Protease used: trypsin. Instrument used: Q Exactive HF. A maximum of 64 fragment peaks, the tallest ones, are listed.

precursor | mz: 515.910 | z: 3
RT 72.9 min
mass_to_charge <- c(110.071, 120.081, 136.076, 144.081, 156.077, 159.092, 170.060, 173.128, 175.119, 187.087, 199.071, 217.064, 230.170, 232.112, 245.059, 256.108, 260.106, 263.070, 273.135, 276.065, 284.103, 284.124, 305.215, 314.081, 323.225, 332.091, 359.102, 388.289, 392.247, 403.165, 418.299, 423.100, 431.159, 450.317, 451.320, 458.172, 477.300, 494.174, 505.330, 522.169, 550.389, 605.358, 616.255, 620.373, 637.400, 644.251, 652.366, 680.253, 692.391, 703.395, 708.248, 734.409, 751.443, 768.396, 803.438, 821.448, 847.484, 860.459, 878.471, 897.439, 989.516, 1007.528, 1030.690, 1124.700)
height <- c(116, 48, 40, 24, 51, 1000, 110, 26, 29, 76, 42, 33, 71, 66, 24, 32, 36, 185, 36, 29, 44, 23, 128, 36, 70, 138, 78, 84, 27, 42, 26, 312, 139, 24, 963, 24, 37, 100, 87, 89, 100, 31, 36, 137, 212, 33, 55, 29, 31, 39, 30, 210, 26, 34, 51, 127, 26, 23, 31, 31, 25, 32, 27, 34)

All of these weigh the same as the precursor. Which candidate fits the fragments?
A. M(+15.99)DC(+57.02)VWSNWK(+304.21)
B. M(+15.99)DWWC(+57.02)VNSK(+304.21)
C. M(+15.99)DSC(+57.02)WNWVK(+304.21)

A, sequence M(+15.99)DC(+57.02)VWSNWK(+304.21). Matched b and y ions per candidate: 7 for A, 2 for B and 3 for C.

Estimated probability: 99%
Fragment matches: y1 (451.320), y2 (637.400), y3 (751.443), b2 (263.070), b3 (423.100), b4 (522.169), b5 (708.248), y2-NH3 (620.373), y3-NH3 (734.409), y4-NH3 (821.448), y5-NH3 (1007.528), b2-CH4SO (199.071), b2-H2O (245.059), b3-CH4SO (359.102), b4-CH4SO (458.172), b5-CH4SO (644.251), a4 (494.174), a5 (680.253), internal C(+57.02)V-CO (232.112), internal C(+57.02)V (260.106), internal DC(+57.02) (276.065), immonium W (159.092), whole tag (305.215)